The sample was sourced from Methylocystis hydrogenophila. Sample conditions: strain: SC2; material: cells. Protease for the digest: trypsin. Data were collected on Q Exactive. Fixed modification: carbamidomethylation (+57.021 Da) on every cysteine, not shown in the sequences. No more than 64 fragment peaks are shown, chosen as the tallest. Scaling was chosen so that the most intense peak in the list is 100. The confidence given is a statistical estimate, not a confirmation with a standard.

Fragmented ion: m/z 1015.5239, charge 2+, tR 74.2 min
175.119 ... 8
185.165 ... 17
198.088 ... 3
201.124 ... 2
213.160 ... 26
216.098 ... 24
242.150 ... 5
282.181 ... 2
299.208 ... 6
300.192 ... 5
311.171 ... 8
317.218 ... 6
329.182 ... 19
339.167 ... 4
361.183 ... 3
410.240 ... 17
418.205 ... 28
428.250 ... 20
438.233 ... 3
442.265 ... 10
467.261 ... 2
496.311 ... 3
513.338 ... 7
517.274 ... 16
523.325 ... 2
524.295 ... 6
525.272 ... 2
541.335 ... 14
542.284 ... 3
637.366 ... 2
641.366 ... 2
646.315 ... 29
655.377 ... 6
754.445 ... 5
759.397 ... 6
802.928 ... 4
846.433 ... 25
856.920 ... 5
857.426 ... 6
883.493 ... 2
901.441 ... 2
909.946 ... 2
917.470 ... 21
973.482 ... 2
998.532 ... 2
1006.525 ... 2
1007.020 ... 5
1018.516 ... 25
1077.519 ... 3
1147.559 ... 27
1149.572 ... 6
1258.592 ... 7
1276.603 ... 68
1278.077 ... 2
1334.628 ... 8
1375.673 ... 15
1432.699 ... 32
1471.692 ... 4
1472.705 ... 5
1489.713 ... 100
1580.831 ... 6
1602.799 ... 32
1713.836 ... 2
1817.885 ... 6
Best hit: VLSQLGGVEETASIEVGGER (confident, 99%)
Modified residues: none
Molecular formula: C85H144N24O33
Calculated monoisotopic mass: 2029.0328 Da
Backbone bonds with an ion: 17 of 19
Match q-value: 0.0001
Observed mass: 2029.033 Da
Order not fixed by the main ion series: V1-L2, G18-E19
Peak assignments:
175.119	y1
185.165	a2
198.088	internal SQ-H2O
201.124	internal LS
213.160	b2
216.098	internal SQ
242.150	internal QL
282.181	b3-H2O
300.192	b3
311.171	internal LSQ-H2O
329.182	internal LSQ
361.183	y3
410.240	b4-H2O
418.205	y4
428.250	b4
442.265	internal LSQL
513.338	a5
517.274	y5
523.325	b5-H2O
541.335	b5
637.366	b7-H2O
646.315	y6
655.377	b7
754.445	b8
759.397	y7
846.433	y8
856.920	y17-H2O++
857.426	y17-NH3++
883.493	b9
917.470	y9
1006.525	precursor-H2O++
1007.020	precursor-NH3++
1018.516	y10
1147.559	y11
1258.592	y12-H2O
1276.603	y12
1375.673	y13
1432.699	y14
1471.692	y15-H2O
1472.705	y15-H2O isotope
1489.713	y15
1602.799	y16
1713.836	y17-NH3
1817.885	y18